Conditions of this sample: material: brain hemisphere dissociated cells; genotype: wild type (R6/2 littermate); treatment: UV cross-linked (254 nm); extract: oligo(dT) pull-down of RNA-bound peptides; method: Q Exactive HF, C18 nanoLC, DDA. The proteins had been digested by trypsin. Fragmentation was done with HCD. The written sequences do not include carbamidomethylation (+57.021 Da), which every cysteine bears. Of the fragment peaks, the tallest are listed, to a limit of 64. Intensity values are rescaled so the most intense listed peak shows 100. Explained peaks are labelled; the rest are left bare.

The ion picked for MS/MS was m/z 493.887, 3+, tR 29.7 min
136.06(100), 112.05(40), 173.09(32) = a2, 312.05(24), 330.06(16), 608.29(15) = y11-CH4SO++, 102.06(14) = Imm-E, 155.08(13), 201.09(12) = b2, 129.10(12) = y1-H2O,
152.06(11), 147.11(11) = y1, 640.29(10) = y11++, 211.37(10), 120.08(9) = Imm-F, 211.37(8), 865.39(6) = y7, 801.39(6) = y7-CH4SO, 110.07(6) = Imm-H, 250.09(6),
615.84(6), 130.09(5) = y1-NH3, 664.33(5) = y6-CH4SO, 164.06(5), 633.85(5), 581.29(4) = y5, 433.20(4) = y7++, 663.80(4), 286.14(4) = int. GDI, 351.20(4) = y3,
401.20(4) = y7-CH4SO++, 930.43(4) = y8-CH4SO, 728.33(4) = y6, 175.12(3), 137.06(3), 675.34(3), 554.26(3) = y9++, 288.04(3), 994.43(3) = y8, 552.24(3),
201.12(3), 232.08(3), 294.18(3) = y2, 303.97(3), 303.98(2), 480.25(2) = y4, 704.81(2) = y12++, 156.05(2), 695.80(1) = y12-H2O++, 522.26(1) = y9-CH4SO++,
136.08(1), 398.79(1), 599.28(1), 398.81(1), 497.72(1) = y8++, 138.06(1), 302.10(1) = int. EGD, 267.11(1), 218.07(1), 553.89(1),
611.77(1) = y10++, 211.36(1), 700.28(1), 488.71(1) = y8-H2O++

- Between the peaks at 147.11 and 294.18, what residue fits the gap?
  Peak-to-peak difference 147.07; matches phenylalanine (F), residue mass 147.07.

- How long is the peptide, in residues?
  Number of residues: 13.

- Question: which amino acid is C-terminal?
  Lysine, K.

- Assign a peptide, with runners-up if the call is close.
  - AEGDIEHM(+15.99)TEGFK: 0.99

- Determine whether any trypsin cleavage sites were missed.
  There are none.